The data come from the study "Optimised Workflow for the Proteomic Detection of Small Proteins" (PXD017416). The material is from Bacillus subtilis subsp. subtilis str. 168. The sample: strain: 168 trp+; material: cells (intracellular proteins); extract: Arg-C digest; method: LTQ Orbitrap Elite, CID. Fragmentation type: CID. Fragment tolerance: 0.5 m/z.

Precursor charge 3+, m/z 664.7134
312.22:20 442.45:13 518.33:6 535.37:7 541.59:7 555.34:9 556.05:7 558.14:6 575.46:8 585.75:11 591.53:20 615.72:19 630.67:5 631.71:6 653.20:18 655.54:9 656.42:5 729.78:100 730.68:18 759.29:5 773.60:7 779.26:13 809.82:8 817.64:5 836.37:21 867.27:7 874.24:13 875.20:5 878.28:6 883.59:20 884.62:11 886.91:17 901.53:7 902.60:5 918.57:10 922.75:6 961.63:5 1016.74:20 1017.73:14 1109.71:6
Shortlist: {"GYTNVPVKLHPEVQAVLK": "99%"}
Calculated monoisotopic mass: 1991.1204 Da
Backbone bonds with an ion: 8 of 17
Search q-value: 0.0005
Protein match: Large ribosomal subunit protein bL9 (rplI, P37437)
Species: Bacillus subtilis
Neutral mass: 1991.118 Da
Stretches of unproven order: G1-Y2, P6-V7, K8-H10, P11-A15, L17-K18
Ion assignments:
y8^2	442.45
b5-NH3	518.33
b5	535.37
b10^2	555.34
y16^3	591.53
y11^2	631.71
y13^2	729.78
y14^2	779.26
b15^2	817.64
y15^2	836.37
b16^2	867.27
y8	883.59
y8 iso1	884.62
y16^2	886.91
b10	1109.71